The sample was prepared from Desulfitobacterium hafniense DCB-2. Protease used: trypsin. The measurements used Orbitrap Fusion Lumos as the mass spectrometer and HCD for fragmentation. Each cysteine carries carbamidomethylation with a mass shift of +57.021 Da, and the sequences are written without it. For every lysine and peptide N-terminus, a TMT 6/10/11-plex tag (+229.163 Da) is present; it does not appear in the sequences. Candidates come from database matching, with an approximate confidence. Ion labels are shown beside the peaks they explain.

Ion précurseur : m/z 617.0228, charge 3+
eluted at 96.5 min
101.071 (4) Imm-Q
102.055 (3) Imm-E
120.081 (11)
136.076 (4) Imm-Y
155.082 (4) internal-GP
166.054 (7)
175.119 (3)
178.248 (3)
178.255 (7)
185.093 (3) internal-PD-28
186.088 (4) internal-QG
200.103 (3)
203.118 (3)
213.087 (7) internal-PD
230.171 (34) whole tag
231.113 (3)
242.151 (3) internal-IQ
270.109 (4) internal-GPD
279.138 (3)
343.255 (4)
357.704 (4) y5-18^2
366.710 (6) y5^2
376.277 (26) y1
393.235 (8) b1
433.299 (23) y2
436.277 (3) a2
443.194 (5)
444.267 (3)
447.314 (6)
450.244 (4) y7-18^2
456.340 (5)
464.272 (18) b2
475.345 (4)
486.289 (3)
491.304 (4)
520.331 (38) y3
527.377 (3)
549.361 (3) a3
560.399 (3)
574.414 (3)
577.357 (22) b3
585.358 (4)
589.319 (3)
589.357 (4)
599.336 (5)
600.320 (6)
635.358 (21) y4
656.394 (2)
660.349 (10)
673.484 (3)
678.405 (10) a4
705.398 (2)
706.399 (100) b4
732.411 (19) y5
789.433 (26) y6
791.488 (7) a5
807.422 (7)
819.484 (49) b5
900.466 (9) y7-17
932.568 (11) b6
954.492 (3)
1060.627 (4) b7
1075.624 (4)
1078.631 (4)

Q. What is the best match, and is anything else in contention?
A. {"YALEIIQGPDSGK": "99%"}